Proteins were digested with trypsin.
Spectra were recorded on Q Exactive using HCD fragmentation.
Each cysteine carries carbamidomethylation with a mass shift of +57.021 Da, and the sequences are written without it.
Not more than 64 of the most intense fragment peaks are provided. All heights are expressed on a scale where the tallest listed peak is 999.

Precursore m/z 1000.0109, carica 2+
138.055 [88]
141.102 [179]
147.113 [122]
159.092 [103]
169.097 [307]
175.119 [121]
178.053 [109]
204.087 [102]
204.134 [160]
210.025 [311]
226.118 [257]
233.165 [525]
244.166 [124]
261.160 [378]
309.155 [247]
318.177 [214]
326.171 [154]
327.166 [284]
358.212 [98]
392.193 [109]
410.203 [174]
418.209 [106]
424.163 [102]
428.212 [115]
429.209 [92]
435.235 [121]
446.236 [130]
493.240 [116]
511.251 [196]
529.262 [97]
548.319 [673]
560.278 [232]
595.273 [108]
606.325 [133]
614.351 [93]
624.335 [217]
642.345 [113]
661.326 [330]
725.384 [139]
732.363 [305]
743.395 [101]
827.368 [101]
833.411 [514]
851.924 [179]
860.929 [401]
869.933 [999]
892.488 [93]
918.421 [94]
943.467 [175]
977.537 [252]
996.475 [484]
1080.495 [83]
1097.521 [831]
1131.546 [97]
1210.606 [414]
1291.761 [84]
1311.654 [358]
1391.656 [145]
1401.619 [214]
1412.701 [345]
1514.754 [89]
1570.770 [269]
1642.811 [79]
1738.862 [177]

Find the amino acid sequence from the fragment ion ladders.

The neutral mass calculated from the precursor m/z 1000.0109 and charge 2+ is 1998.007 Da.

From a start of water plus a proton (19.018), the y ions read from the C-terminal end:
y1 147.113: +128.095 = K
y2 204.134: +57.021 = G
y3 318.177: +114.043 = N
y4 446.236: +128.059 = Q
y5 560.278: +114.042 = N
y6 661.326: +101.048 = T
y7 732.363: +71.037 = A
y8 833.411: +101.048 = T
y9 996.475: +163.064 = Y
y10 1097.521: +101.046 = T
y11 1210.606: +113.085 = L/I
y12 1311.654: +101.048 = T
y13 1412.701: +101.047 = T
y15 1570.770: +158.069 = possibly A + S, or G + T (order not shown)
y17 1738.862: +168.092 = possibly A + P (order not shown)
Last y ion to whole peptide (MH+): 260.15 = possibly F + L/I (order not shown)

b-ion ladder, read starting at the N-terminus, from a single proton (1.007):
b2 261.160: +260.153 = possibly F + L/I (order not shown)
b3 358.212: +97.052 = P

b 358.212 plus y 1570.770 differs from the neutral mass plus two protons by 71.04 = A

Result: <260.153>PA<158.069>TTLTYTATNQNGK, incomplete where a mass is shown. L is written for L/I.

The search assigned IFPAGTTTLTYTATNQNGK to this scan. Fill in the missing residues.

IF weighs 260.152, for the gap of 260.153.
GT weighs 158.069, for the gap of 158.069.
Total: 1998.006 Da calculated, 1998.007 Da from the precursor.

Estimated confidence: 99%
Annotation:
- y17++, 869.933
- y10+, 1097.521
- a2+, 233.165
- y8+, 833.411
- y9+, 996.475
- y11+, 1210.606
- y17-H2O++, 860.929
- b2+, 261.160
- y12+, 1311.654
- y13+, 1412.701
- y6+, 661.326
- int PA, 169.097
- y7+, 732.363
- int PAGT, 327.166
- y15+, 1570.770
- int PAG, 226.118
- y5+, 560.278
- y3+, 318.177
- int PA-CO, 141.102
- y17+, 1738.862
- y18++, 943.467
- y2+, 204.134
- y4+, 446.236
- y1+, 147.113
- int PAGTT, 428.212
- b3+, 358.212
- int PAGTTT, 529.262
- y4-NH3+, 429.209
- y10-NH3+, 1080.495